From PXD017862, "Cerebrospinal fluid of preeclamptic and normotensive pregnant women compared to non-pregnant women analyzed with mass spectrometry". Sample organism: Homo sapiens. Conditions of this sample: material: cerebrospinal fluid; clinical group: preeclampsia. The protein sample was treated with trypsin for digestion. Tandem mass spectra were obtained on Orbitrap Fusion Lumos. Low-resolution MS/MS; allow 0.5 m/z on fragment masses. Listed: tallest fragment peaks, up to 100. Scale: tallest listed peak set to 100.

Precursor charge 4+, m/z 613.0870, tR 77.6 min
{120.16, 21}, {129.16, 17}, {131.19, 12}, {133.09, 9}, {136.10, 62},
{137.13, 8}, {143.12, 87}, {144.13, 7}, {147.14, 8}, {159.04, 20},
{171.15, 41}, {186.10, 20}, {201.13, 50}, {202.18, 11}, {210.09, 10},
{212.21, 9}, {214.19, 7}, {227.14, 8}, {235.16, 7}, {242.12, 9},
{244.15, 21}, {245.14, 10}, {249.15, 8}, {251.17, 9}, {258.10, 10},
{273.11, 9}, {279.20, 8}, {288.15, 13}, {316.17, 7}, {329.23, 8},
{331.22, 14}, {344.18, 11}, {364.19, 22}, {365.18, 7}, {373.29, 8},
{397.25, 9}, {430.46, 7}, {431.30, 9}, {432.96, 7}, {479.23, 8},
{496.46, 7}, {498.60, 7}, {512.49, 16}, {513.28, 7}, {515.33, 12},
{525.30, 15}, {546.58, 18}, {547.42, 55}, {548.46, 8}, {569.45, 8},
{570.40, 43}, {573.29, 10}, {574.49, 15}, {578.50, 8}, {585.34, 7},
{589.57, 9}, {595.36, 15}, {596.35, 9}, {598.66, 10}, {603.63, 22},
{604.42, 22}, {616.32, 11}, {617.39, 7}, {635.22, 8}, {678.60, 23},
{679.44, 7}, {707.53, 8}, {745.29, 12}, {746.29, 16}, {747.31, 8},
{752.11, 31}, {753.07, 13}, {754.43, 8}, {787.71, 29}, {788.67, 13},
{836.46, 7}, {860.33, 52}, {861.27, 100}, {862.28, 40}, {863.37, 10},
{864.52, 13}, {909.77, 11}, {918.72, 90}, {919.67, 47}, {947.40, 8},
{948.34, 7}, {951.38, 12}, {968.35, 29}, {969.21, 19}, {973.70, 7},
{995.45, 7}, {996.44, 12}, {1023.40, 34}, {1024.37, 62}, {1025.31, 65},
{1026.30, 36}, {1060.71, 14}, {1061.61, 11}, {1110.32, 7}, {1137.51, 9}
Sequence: GLASANVDFAFSLYKHLVALSPK with an M+1 precursor (prob. 85%) / something unlisted (prob. 15%)
Molecular formula: C115H178N28O31
Monoisotopic mass: 2447.3213 Da
Explained intensity: 44%
Backbone bonds with an ion: 16 of 22
Protein: Corticosteroid-binding globulin (SERPINA6, P08185)
Protein's organism: Homo sapiens
Measured neutral mass: 2448.319 Da (M+1 peak)
Explained peaks:
147.14,y1
244.15,y2
331.22,y3
515.33,y5
864.52,y8
432.96,y8++
578.50,y10++
635.22,y11++
678.60,y12++
752.11,y13++
787.71,y14++
918.72,y16++
968.35,y17++
1025.31,y18++
1060.71,y19++
171.15,b2
242.12,b3
329.23,b4
547.42,b11++
129.16,y1-H2O
227.14,y2-NH3
595.36,b7-H2O
143.12,a2
214.19,a3
585.34,a7
861.27,y15++ or b16++
120.16,immonium F
136.10,immonium Y